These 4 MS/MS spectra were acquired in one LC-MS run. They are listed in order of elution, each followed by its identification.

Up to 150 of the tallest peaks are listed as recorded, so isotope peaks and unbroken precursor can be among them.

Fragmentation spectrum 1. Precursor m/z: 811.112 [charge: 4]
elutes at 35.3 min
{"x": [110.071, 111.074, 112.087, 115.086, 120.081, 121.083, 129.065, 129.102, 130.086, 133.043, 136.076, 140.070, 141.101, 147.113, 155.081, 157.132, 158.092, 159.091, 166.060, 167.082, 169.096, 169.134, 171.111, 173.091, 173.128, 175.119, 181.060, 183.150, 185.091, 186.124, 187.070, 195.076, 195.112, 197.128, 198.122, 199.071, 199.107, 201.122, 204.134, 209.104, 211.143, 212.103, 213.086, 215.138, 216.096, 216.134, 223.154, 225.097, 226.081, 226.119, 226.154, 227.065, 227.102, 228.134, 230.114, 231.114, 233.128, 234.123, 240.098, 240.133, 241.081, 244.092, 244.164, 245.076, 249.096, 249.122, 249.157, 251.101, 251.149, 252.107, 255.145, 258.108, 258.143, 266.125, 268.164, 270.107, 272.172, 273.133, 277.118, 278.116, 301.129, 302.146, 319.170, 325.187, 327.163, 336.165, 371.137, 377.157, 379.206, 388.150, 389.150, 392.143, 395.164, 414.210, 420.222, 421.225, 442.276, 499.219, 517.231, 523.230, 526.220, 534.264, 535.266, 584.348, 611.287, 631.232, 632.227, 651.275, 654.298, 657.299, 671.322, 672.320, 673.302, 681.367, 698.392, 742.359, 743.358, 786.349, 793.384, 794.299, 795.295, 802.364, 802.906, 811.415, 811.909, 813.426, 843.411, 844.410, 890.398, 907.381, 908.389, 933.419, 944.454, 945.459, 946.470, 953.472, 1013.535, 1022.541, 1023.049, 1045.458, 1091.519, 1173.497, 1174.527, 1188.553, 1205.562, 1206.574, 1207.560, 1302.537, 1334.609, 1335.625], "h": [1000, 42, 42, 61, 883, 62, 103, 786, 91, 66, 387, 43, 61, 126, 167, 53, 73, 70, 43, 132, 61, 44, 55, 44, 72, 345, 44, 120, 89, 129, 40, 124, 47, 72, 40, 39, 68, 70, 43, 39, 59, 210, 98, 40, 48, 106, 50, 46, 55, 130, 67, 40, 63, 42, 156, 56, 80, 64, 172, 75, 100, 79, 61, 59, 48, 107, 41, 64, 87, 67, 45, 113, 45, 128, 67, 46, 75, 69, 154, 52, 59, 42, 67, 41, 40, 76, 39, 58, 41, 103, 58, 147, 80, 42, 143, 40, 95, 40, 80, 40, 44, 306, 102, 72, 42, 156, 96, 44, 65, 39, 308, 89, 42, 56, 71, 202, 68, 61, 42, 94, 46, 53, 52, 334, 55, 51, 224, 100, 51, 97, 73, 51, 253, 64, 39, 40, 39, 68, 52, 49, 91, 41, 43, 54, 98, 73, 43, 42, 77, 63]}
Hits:
1. QEFEDYLHQEMQNSKENFTTAHNTSGR [90%]
Modified residues: none | Elemental formula: C136H201N41O50S | Precursor neutral mass: 3240.419 Da
Labelled peaks:
| m/z | ion |
|---|---|
| 110.071 | imm H |
| 120.081 | imm F |
| 136.076 | imm Y |
| 175.119 | y1 |
| 671.322 | y6 |
| 534.264 | y5 |
| 944.454 | y9 |
| 843.411 | y8 |
| 742.359 | y7 |
| 240.098 | b2-H2O |
| 155.081 | internal TA-H2O |
| 230.114 | a2 |
| 631.232 | b5-H2O |
| 277.118 | internal EF |
| 392.143 | internal FED |
| 420.222 | y4 |
| 266.125 | internal HQ |
| 258.108 | b2 |
| 249.122 | internal FT |
| 216.134 | internal SK |
| 388.150 | b3-NH3 |
| 535.266 | y5 isotope |
| 241.081 | b2-NH3 |
| 844.410 | y8 isotope |
| 1205.562 | y11 |
| 907.381 | b7-H2O |
| 632.227 | b5-NH3 |
| 794.299 | b6-H2O |
| 1091.519 | y10 |
| 672.320 | y6 isotope |
| 251.149 | internal LH |
| 395.164 | internal HQE |
| 517.231 | y5-NH3 |
| 244.092 | internal EN |
| 1334.609 | y12 |
| 336.165 | y6^2+ |
| 240.133 | internal KE-H2O |
| 1206.574 | y11 isotope |
| 908.389 | b7-H2O isotope |
| 158.092 | y1-NH3 |
| 743.358 | y7 isotope |
| 319.170 | y3 |
| 252.107 | internal HN |
| 654.298 | y6-NH3 |
| 945.459 | y9 isotope |
| 121.083 | imm F isotope |
| 245.076 | internal ED |
| 377.157 | internal HQE-H2O |
| 389.150 | internal QEM |
| 231.114 | internal FT-H2O |
| 226.081 | internal EN-H2O |
| 1188.553 | y11-NH3 |
| 223.154 | internal LH-CO |
| 216.096 | internal NT |
| 258.143 | internal KE |
| 173.091 | internal TA |
| 651.275 | b10-H2O^2+ |
| 1302.537 | b10-NH3 |
| 112.087 | imm R-NH3 |
| 111.074 | imm H isotope |
| 302.146 | y3-NH3 |
| 379.206 | internal LHQ |
| 1173.497 | b9-NH3 |
| 421.225 | y4 isotope |
| 327.163 | y6-H2O^2+ |
| 227.065 | internal ED-H2O |
| 198.122 | internal SK-H2O |
| 946.470 | y9 2nd isotope |
| 209.104 | internal AH |
| 371.137 | internal QEM-H2O |

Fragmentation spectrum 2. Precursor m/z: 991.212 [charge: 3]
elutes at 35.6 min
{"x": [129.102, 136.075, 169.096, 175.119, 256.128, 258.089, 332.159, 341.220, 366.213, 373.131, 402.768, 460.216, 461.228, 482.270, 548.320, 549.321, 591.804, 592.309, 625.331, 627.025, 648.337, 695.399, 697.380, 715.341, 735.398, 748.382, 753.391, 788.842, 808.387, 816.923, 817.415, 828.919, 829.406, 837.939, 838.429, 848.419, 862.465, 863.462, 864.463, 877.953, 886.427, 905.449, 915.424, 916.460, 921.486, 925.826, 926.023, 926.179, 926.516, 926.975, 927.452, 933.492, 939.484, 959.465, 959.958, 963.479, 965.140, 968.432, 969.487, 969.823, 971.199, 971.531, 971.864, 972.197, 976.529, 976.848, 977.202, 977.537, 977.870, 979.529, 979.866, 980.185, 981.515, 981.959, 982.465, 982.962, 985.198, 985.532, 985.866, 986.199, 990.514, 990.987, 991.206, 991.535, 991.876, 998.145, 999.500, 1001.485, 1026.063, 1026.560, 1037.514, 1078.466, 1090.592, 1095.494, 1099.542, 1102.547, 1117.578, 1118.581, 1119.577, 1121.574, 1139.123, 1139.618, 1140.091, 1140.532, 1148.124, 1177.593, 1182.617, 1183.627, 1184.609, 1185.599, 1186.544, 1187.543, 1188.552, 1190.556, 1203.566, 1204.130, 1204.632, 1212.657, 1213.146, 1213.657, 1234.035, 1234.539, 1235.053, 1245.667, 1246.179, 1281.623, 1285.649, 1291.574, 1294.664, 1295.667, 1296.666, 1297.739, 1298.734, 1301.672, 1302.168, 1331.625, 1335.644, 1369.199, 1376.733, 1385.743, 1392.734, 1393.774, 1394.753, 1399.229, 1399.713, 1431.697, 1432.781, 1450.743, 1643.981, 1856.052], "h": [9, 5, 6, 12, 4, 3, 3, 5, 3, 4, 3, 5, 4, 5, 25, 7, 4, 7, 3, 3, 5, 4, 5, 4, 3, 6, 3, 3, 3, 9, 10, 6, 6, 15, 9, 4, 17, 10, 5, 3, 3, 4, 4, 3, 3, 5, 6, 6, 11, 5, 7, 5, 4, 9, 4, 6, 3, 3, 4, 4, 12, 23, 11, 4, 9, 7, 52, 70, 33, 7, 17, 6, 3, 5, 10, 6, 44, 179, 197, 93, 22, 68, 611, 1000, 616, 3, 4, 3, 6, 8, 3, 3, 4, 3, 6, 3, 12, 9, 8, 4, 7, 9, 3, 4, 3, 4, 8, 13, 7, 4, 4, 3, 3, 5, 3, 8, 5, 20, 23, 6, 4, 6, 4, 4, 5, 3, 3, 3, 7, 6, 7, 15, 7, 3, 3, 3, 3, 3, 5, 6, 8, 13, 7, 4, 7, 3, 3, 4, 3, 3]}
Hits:
1. VPREGRPEAEAAAPSRPPTLLVEPYLR [90%]
Modified residues: none | Elemental formula: C132H215N39O39 | Precursor neutral mass: 2970.614 Da
Labelled peaks:
| m/z | ion |
|---|---|
| 991.535 | precursor^3+ isotope |
| 991.876 | precursor^3+ 2nd isotope |
| 991.206 | precursor^3+ |
| 985.532 | b19^2+ |
| 985.198 | precursor-H2O^3+ |
| 548.320 | y4 |
| 1212.657 | b23^2+ |
| 837.939 | b16^2+ |
| 1297.739 | y11 |
| 175.119 | y1 |
| 1139.618 | y21^2+ isotope |
| 976.529 | b19-H2O^2+ |
| 1026.560 | y19^2+ isotope |
| 1204.130 | b23-NH3^2+ |
| 1298.734 | y11 isotope |
| 1139.123 | y21^2+ |
| 549.321 | y4 isotope |
| 926.023 | y17^2+ |
| 1026.063 | y19^2+ |
| 169.096 | internal AP |
| 828.919 | b16-H2O^2+ |
| 1246.179 | y23^2+ isotope |
| 136.075 | imm Y |
| 1204.632 | b23-NH3^2+ isotope |
| 482.270 | b4 |
| 1090.592 | y20^2+ |
| 695.399 | b6 |
| 256.128 | internal APS |
| 1245.667 | y23^2+ |
| 1121.574 | b10 |
| 1399.229 | b26^2+ |
| 1148.124 | b22^2+ |
| 1301.672 | y24-NH3^2+ |
| 877.953 | b17-NH3^2+ |
| 1302.168 | y24-NH3^2+ isotope |
| 921.486 | b8 |

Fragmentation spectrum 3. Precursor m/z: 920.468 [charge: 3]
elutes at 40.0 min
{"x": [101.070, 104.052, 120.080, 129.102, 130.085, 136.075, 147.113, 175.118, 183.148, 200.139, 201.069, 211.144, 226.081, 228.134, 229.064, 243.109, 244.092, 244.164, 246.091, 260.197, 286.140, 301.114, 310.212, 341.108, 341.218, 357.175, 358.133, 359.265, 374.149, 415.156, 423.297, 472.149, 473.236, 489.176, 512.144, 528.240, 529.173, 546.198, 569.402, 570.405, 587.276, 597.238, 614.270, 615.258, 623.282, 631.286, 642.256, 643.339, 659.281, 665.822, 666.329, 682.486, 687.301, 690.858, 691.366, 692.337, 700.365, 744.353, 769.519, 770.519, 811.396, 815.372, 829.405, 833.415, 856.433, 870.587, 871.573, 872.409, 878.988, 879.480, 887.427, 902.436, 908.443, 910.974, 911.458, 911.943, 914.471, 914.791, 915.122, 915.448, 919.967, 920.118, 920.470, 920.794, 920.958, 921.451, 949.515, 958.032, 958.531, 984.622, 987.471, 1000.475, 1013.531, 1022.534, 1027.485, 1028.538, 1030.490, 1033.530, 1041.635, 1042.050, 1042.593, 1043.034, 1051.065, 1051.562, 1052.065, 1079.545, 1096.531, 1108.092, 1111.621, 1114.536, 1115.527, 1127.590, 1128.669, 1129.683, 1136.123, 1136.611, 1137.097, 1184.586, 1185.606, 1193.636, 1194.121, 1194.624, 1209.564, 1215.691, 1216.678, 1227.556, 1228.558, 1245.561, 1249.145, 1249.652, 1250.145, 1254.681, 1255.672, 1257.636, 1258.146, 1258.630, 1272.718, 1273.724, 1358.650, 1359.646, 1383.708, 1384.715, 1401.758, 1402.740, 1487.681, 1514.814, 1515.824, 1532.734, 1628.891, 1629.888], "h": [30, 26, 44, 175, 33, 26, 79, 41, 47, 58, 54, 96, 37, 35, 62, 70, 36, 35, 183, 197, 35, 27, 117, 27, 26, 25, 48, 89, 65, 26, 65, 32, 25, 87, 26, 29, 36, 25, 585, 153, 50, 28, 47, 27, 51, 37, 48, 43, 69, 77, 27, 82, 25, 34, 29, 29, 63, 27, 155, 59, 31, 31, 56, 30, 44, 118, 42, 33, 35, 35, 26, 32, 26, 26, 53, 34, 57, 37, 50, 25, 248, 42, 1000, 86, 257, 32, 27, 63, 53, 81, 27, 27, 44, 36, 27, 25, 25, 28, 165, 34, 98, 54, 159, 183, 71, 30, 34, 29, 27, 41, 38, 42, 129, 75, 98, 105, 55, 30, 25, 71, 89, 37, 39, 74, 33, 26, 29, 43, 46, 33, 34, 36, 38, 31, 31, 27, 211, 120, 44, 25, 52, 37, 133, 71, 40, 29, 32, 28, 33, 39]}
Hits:
1. MNQDGLGESAKNIEGSSGNTSLPLVLK [99%]
Modified residues: none | Elemental formula: C115H195N33O43S | Precursor neutral mass: 2758.382 Da
Labelled peaks:
| m/z | ion |
|---|---|
| 920.470 | precursor^3+ |
| 569.402 | y5 |
| 1272.718 | y13 |
| 260.197 | y2 |
| 246.091 | b2 |
| 1051.562 | y21^2+ isotope |
| 129.102 | y1-H2O |
| 1041.635 | y10 |
| 1051.065 | y21^2+ |
| 769.519 | y7 |
| 570.405 | y5 isotope |
| 1401.758 | y14 |
| 1128.669 | y11 |
| 1273.724 | y13 isotope |
| 310.212 | internal PLV |
| 1136.123 | y23^2+ |
| 211.144 | internal LP |
| 359.265 | y3 |
| 489.176 | b4 |
| 682.486 | y6 |
| 984.622 | y9 |
| 147.113 | y1 |
| 1215.691 | y12 |
| 1193.636 | y24^2+ |
| 1052.065 | y21^2+ 2nd isotope |
| 243.109 | internal NQ |
| 659.281 | b6 |
| 423.297 | internal LPLV |
| 374.149 | b3 |
| 958.032 | y19^2+ |
| 229.064 | b2-NH3 |
| 770.519 | y7 isotope |
| 200.139 | internal AK |
| 914.471 | precursor-H2O^3+ |
| 958.531 | y19^2+ isotope |
| 623.282 | b12^2+ |
| 915.122 | precursor-NH3^3+ isotope |
| 642.256 | b6-NH3 |
| 183.148 | internal LP-CO |
| 614.270 | b12-H2O^2+ |
| 1249.145 | y25-NH3^2+ |
| 1013.531 | y20-H2O^2+ |
| 1358.650 | b13 |
| 1245.561 | b12 |
| 1127.590 | y23-NH3^2+ |
| 1487.681 | b14 |
| 1629.888 | y16 isotope |
| 1255.672 | y13-NH3 |
| 914.791 | precursor-NH3^3+ |
| 631.286 | a6 |
| 1022.534 | y20^2+ |
| 244.092 | internal QD |
| 529.173 | b5-NH3 |
| 878.988 | y17^2+ |
| 228.134 | internal NI |
| 286.140 | internal DGL |
| 1250.145 | y25-NH3^2+ 2nd isotope |
| 1042.050 | y21-H2O^2+ |
| 1249.652 | y25-NH3^2+ isotope |
| 1628.891 | y16 |
| 130.085 | y1-NH3 |
| 472.149 | b4-NH3 |
| 1257.636 | y25^2+ |
| 1258.146 | y25^2+ isotope |
| 101.070 | imm Q |
| 1228.558 | b12-H2O isotope |
| 1111.621 | y11-NH3 |
| 744.353 | b14^2+ |
| 949.515 | y19-NH3^2+ |
| 301.114 | internal QDG |
| 104.052 | imm M |
| 1227.556 | b12-H2O |
| 415.156 | internal NQDG |
| 1359.646 | b13 isotope |
| 546.198 | b5 |
| 357.175 | internal NIE |

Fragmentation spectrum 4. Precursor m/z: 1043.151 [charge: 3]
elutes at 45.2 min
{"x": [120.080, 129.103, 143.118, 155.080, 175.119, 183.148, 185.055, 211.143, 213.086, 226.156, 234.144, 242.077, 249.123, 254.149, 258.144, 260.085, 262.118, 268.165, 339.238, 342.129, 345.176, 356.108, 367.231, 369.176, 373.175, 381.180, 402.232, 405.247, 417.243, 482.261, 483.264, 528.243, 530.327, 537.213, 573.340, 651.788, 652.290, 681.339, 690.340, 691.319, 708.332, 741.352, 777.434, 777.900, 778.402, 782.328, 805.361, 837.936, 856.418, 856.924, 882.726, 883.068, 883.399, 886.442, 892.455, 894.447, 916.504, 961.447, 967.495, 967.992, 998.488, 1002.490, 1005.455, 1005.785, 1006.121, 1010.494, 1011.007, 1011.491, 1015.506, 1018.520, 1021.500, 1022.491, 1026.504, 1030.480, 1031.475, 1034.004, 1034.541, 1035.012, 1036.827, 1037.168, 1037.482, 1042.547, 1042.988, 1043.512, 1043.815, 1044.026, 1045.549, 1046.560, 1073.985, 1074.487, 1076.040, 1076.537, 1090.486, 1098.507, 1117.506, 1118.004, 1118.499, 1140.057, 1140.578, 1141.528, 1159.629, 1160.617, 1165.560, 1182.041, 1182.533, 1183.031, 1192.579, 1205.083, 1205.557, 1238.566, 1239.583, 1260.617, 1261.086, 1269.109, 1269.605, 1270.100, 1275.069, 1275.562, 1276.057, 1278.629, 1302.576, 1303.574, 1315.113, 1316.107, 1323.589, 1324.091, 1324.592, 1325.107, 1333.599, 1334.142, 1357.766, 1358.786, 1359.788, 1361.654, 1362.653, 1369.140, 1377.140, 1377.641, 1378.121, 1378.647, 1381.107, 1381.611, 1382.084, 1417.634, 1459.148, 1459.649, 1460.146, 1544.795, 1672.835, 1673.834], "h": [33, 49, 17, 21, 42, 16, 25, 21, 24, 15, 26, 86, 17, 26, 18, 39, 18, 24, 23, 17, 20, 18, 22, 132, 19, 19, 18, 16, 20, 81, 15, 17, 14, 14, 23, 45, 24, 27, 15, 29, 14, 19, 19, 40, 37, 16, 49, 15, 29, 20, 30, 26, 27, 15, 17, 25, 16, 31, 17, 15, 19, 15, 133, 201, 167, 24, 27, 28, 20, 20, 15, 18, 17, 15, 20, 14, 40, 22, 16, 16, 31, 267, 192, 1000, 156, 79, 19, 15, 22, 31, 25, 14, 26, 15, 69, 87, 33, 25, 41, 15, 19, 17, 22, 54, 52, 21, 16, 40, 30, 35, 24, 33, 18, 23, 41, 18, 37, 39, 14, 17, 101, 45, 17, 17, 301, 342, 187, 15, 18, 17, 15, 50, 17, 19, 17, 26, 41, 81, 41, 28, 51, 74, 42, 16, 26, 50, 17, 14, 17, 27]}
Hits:
1. IPGVDPWESSEC[Carbamidomethyl]TDVLMGRSSLNC[Carbamidomethyl]YVR [90%]
Modified residues: carbamidomethylation on C12 and carbamidomethylation on C24 | Elemental formula: C132H207N37O45S3 | Precursor neutral mass: 3126.431 Da
Labelled peaks:
| m/z | ion |
|---|---|
| 1324.091 | y22^2+ isotope |
| 1323.589 | y22^2+ |
| 1005.785 | y26^3+ isotope |
| 1324.592 | y22^2+ 2nd isotope |
| 1006.121 | y26^3+ 2nd isotope |
| 1005.455 | y26^3+ |
| 369.176 | internal PGVD |
| 1118.004 | y19^2+ isotope |
| 482.261 | b5 |
| 1381.611 | y23^2+ isotope |
| 1117.506 | y19^2+ |
| 1182.041 | y20^2+ |
| 1182.533 | y20^2+ isotope |
| 1381.107 | y23^2+ |
| 1459.649 | y25^2+ isotope |
| 175.119 | y1 |
| 777.900 | y13^2+ |
| 1275.562 | y21^2+ isotope |
| 1275.069 | y21^2+ |
| 778.402 | y13^2+ isotope |
| 1118.499 | y19^2+ 2nd isotope |
| 1074.487 | y18^2+ isotope |
| 1037.482 | precursor-NH3^3+ |
| 1459.148 | y25^2+ |
| 254.149 | internal PGV |
| 894.447 | b8 |
| 268.165 | b3 |
| 339.238 | a4 |
| 367.231 | b4 |
| 1073.985 | y18^2+ |
| 1183.031 | y20^2+ 2nd isotope |
| 211.143 | b2 |
| 998.488 | y8 |
| 1460.146 | y25^2+ 2nd isotope |
| 183.148 | a2 |
| 483.264 | b5 isotope |
| 1030.480 | y17^2+ |
| 537.213 | internal NC[Carbamidomethyl]YV |
| 1276.057 | y21^2+ 2nd isotope |

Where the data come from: Sample details: run type: standard. Method used for fragmentation: HCD. Sample: chemically synthesised peptides.